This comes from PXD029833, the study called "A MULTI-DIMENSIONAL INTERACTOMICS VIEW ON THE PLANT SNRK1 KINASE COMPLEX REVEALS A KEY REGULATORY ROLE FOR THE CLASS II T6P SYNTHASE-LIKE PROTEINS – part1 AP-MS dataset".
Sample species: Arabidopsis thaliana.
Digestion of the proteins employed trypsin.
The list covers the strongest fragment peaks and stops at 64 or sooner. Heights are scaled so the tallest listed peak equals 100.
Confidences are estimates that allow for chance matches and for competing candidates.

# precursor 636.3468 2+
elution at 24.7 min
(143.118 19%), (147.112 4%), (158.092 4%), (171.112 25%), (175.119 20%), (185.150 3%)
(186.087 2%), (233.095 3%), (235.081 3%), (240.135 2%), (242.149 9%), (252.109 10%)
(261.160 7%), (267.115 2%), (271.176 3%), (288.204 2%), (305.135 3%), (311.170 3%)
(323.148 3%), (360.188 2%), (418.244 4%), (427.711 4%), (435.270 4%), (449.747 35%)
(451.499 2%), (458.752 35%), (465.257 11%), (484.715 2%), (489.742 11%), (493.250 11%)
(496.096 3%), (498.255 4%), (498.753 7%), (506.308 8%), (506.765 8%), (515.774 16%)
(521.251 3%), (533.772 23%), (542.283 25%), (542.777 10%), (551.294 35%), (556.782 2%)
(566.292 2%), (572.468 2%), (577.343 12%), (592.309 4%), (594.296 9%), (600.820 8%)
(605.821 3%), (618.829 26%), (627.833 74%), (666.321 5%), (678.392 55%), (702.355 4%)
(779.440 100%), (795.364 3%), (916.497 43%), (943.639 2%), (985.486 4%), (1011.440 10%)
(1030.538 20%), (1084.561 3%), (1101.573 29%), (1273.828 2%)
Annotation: y1 (175.119); y2 (288.204); y3 (435.270); y4 (506.308); y5 (577.343); y6 (678.392); y7 (779.440); y8 (916.497); y8^2 (458.752); y9 (1030.538); y9^2 (515.774); y10 (1101.573); y10^2 (551.294); y11^2 (600.820); b2 (171.112); b3 (242.149); b5 (493.250); b6 (594.296); y1-NH3 (158.092); y2-NH3 (271.176); y3-NH3 (418.244); y8-H2O^2 (449.747); y9-H2O^2 (506.765); y10-NH3 (1084.561); y10-H2O^2 (542.283); y10-NH3^2 (542.777); y11-NH3^2 (592.309); a2 (143.118); a5 (465.257); precursor-NH3^2 (627.833); internal AN (186.087); internal NH (252.109); internal FI (261.160); internal ANH (323.148)
Best hit: AVANHTTAAFIR, firm
Chemical formula: C56H90N18O16
Calculated monoisotopic mass: 1270.6782 Da
Bond coverage: 11 of 11
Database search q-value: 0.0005
Neutral mass: 1270.679 Da
Order taken from the database: none